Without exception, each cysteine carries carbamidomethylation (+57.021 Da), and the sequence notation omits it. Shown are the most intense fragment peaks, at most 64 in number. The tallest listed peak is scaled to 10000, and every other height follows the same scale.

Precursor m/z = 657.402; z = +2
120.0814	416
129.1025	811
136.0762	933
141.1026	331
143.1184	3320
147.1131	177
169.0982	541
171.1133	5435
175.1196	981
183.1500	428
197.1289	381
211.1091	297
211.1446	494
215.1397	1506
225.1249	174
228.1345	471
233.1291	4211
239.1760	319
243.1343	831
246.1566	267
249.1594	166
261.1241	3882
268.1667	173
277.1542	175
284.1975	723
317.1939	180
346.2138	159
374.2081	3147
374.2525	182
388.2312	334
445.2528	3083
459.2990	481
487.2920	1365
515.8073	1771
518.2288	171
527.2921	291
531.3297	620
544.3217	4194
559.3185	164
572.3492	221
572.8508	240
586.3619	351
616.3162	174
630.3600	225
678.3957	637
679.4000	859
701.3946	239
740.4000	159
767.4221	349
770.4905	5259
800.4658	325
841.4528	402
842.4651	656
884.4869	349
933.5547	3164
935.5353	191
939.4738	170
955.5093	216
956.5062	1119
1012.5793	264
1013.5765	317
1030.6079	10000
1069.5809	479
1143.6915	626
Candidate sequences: {"AVLPYLLVGNVR": "99%"}
Modifications: none
Chemical formula: C62H104N16O15
Theoretical neutral mass: 1312.7867 Da
Matched intensity: 72%
Backbone bonds with an ion: 7 of 11
Observed mass: 1312.789 Da
Order taken from the database: A1-V2, Y5-L7, N10-V11
Fragment annotation:
- 1030.6079: y9
- 171.1133: b2
- 770.4905: b7
- 233.1291: PY-CO internal
- 261.1241: PY internal
- 143.1184: a2
- 933.5547: y8
- 374.2081: LPY internal
- 445.2528: y4
- 515.8073: y9^2
- 487.2920: LPYL internal
- 175.1196: y1
- 136.0762: immonium Y
- 284.1975: b3
- 1143.6915: y10
- 211.1446: LP internal
- 183.1500: LP-CO internal
- 586.3619: PYLLV internal
- 388.2312: y3
- 1013.5765: y9-NH3
- 527.2921: y5-NH3
- 572.8508: y10^2 iso1
- 572.3492: y10^2
- 277.1542: YL internal
- 249.1594: YL-CO internal

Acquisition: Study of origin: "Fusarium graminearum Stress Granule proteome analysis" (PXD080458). Sample source (organism): Fusarium graminearum. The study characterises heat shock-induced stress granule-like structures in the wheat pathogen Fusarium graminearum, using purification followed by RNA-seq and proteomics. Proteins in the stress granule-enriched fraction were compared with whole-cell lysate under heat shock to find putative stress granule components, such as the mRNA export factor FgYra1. Protein cleavage by trypsin. MS used: Q Exactive.